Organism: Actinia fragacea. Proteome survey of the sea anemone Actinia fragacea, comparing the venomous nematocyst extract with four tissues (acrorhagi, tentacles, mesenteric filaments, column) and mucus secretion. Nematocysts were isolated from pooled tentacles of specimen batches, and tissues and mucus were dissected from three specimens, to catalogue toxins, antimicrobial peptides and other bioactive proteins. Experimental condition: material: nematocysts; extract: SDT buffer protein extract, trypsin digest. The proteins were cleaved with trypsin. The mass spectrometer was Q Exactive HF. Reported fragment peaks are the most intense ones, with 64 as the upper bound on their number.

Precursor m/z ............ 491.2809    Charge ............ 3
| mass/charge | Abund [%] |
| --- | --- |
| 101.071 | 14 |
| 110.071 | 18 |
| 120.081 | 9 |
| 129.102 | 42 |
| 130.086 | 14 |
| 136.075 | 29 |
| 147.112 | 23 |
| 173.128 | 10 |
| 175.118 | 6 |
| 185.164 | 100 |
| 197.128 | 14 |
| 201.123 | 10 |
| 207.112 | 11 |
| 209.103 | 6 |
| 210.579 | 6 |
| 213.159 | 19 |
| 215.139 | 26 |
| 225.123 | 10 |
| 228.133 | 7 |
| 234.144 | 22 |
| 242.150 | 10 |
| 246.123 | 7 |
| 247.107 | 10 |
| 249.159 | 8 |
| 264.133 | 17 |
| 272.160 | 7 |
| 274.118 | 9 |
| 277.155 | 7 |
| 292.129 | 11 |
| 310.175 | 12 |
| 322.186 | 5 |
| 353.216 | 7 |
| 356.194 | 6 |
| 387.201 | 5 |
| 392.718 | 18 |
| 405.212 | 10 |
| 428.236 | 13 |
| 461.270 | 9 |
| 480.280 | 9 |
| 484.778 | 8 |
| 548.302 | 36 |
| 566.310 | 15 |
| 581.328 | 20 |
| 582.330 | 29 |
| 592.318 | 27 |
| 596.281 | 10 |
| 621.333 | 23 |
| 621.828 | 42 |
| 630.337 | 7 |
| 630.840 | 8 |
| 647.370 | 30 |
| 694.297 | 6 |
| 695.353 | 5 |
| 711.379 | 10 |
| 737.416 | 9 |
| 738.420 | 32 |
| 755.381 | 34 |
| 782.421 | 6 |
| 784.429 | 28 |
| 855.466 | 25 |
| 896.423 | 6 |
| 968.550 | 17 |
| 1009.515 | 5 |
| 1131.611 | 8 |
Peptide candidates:
1. VIQYLAHVSGGLSK, 99%
Monoisotopic mass: 1470.8195 Da
Share of listed intensity explained: 66%
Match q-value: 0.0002
Fragment ions:
Q immonium: 101.07
H immonium: 110.07
y1-18: 129.10
y1-17: 130.09
Y immonium: 136.08
y1: 147.11
int LS-28: 173.13
a2: 185.16
int LS: 201.12
int AH: 209.10
b2: 213.16
int GGL: 228.13
y2: 234.14
int IQ: 242.15
int YL-28: 249.16
int QY-28: 264.13
int YL: 277.16
int QY: 292.13
int LAH: 322.19
y8^2+: 392.72
int IQY: 405.21
y9^2+: 428.24
y5: 461.27
y10^2+: 484.78
y6: 548.30
y11^2+: 566.31
y12-18^2+: 621.33
y12-17^2+: 621.83
y12^2+: 630.34
y12^2+ iso1: 630.84
y7: 647.37
y8: 784.43
y9: 855.47
y10: 968.55
y11: 1131.61